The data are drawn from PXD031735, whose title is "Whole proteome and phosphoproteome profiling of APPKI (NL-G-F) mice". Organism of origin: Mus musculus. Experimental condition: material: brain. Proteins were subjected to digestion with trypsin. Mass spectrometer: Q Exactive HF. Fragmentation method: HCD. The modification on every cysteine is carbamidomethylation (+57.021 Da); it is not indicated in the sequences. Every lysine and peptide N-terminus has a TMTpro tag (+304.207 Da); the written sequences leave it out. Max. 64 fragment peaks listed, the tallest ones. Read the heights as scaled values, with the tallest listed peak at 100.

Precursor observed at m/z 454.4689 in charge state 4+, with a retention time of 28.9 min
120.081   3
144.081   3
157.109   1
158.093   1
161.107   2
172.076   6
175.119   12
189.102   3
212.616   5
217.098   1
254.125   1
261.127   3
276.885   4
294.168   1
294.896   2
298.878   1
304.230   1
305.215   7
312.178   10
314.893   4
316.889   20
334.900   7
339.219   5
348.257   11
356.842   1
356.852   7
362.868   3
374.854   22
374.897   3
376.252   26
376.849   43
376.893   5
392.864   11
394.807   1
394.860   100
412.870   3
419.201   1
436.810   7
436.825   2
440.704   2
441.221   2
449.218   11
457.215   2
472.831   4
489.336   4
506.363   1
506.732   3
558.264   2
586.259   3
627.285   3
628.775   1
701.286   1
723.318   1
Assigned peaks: y(1) (175.119), y(2) (312.178), y(3) (441.221), y(5) (627.285), y(7)++ (449.218), y(8)++ (506.732), b(1) (376.252), b(2) (489.336), y(1)-H2O (157.109), y(1)-NH3 (158.093), y(2)-H2O (294.168), y(7)-NH3++ (440.704), a(1) (348.257), int. NRGE (457.215), F immonium (120.081), intact tag (305.215)
First choice: ALS(ph)FDNRGEEHR 0.99
Molecular formula: C67[13C]7H117N22[15N]2O27P
Intensity explained: 25%
Bond coverage: 8 of 11
From protein: Protein kinase C epsilon type (Prkce, P16054)
Neutral mass: 1813.846 Da
Order not fixed by the main ion series: S3-F4, N6-R7, G8-E9